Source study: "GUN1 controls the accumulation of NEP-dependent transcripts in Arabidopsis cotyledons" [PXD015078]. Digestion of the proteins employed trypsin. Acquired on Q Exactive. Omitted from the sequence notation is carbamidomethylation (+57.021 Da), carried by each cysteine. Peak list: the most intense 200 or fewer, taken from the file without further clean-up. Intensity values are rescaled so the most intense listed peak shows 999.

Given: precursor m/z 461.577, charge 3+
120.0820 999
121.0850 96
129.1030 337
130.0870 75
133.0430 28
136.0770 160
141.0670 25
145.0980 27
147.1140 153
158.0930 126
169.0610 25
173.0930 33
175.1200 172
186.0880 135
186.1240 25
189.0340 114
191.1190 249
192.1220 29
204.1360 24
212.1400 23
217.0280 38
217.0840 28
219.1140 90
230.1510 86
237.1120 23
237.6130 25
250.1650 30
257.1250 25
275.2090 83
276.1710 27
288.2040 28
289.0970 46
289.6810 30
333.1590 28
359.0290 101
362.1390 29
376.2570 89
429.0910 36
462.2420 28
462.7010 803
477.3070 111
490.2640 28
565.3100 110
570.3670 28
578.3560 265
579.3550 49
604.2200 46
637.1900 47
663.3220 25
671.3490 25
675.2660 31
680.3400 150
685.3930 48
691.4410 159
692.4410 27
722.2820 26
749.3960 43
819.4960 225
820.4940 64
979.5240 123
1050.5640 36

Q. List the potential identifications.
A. FANACGAITTTKK, probability 99%

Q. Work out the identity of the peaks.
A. F immonium = 120.0820, F immonium 13C = 121.0850, y1-H2O = 129.1030, y1-NH3 = 130.0870, C(cam) immonium = 133.0430, y1 = 147.1140, int(AN-CO) = 158.0930, int(AN) = 186.0880, a2 = 191.1190, a2 13C = 192.1220, b2 = 219.1140, y4-H2O++ = 230.1510, int(ANA) = 257.1250, y2 = 275.2090, int(ACG) = 289.0970, y5++ = 289.6810, b3 = 333.1590, y3 = 376.2570, y4 = 477.3070, y9++ = 490.2640, y5 = 578.3560, y5 13C = 579.3550, b6-NH3 = 604.2200, b7-NH3 = 675.2660, y6 = 691.4410, y6 13C = 692.4410, y8 = 819.4960, y8 13C = 820.4940, y9 = 979.5240, y10 = 1050.5640

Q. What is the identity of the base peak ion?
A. For m/z 120.0820, the assignment is F immonium: the immonium ion of phenylalanine.

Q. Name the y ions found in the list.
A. y1, y2, y3, y4, y5, y6, y8, y9 and y10.

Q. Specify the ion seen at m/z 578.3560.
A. The signal at m/z 578.3560 corresponds to y5, namely the last 5 residues (TTTKK), charge 1+.

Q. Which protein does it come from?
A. Probable fructokinase-1 (At2g31390, Q9SID0), residues 294 to 306 (shared; other genes: 7).